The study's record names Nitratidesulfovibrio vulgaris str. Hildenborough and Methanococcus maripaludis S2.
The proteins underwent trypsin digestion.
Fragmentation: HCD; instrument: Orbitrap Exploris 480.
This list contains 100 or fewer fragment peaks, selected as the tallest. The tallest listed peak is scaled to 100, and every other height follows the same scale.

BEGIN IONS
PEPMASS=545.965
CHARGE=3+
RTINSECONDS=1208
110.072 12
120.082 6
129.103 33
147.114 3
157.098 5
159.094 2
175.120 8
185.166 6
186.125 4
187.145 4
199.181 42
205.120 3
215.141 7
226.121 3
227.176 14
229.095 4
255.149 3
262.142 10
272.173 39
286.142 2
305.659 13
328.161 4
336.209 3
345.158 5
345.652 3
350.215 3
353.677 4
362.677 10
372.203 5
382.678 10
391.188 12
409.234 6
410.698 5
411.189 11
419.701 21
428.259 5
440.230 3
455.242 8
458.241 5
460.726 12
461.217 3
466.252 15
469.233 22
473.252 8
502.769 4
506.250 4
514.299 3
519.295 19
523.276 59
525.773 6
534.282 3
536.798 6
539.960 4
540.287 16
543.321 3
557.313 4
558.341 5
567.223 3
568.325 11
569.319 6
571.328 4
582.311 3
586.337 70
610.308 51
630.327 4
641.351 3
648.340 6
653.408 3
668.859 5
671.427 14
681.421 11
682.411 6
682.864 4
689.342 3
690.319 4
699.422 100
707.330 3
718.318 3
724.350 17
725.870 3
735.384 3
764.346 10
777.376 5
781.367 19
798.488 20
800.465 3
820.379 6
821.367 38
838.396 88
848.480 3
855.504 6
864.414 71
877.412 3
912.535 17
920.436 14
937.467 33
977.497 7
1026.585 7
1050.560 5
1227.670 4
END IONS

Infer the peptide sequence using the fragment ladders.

The precursor ion at m/z 545.965 carries charge 3+, so its neutral mass is 1634.873 Da.

Stepping through the y ions from the C-terminus, beginning from water plus a proton (19.018):
y1 175.120: +156.102 = R
y2 272.173: +97.053 = P
y3 409.234: +137.061 = H
y4 466.252: +57.018 = G
y5 523.276: +57.024 = G
y6 610.308: +87.032 = S
y7 724.350: +114.042 = N
y8 781.367: +57.017 = G
y9 838.396: +57.029 = G
y10 937.467: +99.071 = V
y11 1050.560: +113.093 = L/I
From the end of the y ladder to the whole peptide (MH+): 585.32 = an unresolved gap

b series | from N-terminus | start H+ (1.007):
b2 186.125: +185.118 = a gap that may be G + K (this step gives no order)
b3 372.203: +186.078 = W
b4 473.252: +101.049 = T
b5 586.337: +113.085 = L/I
b6 699.422: +113.085 = L/I
b7 798.488: +99.066 = V
b8 855.504: +57.016 = G
b9 912.535: +57.031 = G
b10 1026.585: +114.050 = N
b? 1227.670: +201.085 = a gap that may be N + S (this step gives no order)
Delta (MH+ - H2O - last b): 390.20 = an unresolved gap

Combined: (185.118 Da)WTLLVGGNSGGHPR. These steps give only the mass of each gap. Leu and Ile weigh the same, so both are written L.

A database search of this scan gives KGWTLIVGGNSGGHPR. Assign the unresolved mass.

KG weighs 185.116, for the gap of 185.118.
Total: 1634.864 Da calculated, 1634.873 Da from the precursor.

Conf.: firm, 99%
Labelled peaks: 175.120 -> y1 | 272.173 -> y2 | 409.234 -> y3 | 205.120 -> y3^2 | 466.252 -> y4 | 523.276 -> y5 | 262.142 -> y5^2 | 610.308 -> y6 | 305.659 -> y6^2 | 724.350 -> y7 | 362.677 -> y7^2 | 781.367 -> y8 | 391.188 -> y8^2 | 838.396 -> y9 | 419.701 -> y9^2 | 937.467 -> y10 | 469.233 -> y10^2 | 1050.560 -> y11 | 525.773 -> y11^2 | 582.311 -> y12^2 | 725.870 -> y14^2 | 186.125 -> b2 | 372.203 -> b3 | 473.252 -> b4 | 586.337 -> b5 | 699.422 -> b6 | 350.215 -> b6^2 | 798.488 -> b7 | 855.504 -> b8 | 428.259 -> b8^2 | 912.535 -> b9 | 1026.585 -> b10 | 557.313 -> b11^2 | 1227.670 -> b13 | 682.864 -> b14^2 | 255.149 -> y2-NH3 | 506.250 -> y5-NH3 | 707.330 -> y7-NH3 | 353.677 -> y7-H2O^2 | 764.346 -> y8-NH3 | 382.678 -> y8-NH3^2 | 820.379 -> y9-H2O | 821.367 -> y9-NH3 | 410.698 -> y9-H2O^2 | 411.189 -> y9-NH3^2 | 920.436 -> y10-NH3 | 460.726 -> y10-NH3^2 | 455.242 -> b4-H2O | 568.325 -> b5-H2O | 569.319 -> b5-NH3 | 681.421 -> b6-H2O | 558.341 -> a5 | 671.427 -> a6 | 539.960 -> prec-H2O^3 | 540.287 -> prec-NH3^3 | 129.103 -> int. VG-CO | 157.098 -> int. VG | 187.145 -> int. TL-CO | 215.141 -> int. TL | 229.095 -> int. GGN | 328.161 -> int. VGGN | 345.158 -> int. GWT | 458.241 -> int. GWTL | 110.072 -> imm(H) | 159.094 -> imm(W)
Probably co-isolated: LISEEPQFK/2 at m/z 545.80, with 147.114 -> y1 | 227.176 -> b2 | 519.295 -> y4 | 648.340 -> y5 | 777.376 -> y6 | 864.414 -> y7 | 977.497 -> y8